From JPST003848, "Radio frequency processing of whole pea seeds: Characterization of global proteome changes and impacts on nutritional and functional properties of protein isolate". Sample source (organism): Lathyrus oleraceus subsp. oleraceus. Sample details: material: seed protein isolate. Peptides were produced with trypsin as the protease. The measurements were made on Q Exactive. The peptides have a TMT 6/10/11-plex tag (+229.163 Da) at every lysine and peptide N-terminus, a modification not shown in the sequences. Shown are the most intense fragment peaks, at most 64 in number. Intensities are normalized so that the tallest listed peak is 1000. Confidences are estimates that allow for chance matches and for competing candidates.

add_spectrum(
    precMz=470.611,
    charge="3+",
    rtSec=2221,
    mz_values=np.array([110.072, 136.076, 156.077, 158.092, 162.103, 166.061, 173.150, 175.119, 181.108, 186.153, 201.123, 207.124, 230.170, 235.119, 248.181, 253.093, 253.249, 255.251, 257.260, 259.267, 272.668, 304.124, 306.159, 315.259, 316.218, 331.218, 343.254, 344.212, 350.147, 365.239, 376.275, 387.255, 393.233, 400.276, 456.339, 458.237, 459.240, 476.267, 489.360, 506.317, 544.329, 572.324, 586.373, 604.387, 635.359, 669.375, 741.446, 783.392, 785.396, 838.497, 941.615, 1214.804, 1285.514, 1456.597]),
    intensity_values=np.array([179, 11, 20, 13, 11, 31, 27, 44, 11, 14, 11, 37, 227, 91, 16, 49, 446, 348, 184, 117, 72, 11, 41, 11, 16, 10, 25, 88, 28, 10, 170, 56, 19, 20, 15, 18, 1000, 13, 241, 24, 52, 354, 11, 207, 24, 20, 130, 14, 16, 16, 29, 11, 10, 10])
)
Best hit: NDIPHDLK [99%]
Calculated monoisotopic mass: 1408.8080 Da
Intensity explained: 62%
Cleavages seen: 7 of 7
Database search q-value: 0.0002
From protein: CBM20 domain-containing protein (KIW84_066600, A0A9D4WIK2)
Location: 363-370
Species: Pisum sativum
Identified fragments: 376.275 = y1 +K; 489.360 = y2 +L; 604.387 = y3 +D; 741.446 = y4 +H; 838.497 = y5 +P; 344.212 = b1 +N; 459.240 = b2 +D; 572.324 = b3 +I; 669.375 = b4 +P; 586.373 = y3-H2O; 316.218 = a1; 544.329 = a3; 207.124 = PH-CO internal; 235.119 = PH internal; 253.093 = HD internal; 350.147 = PHD internal; 110.072 = imm(H); 230.170 = whole tag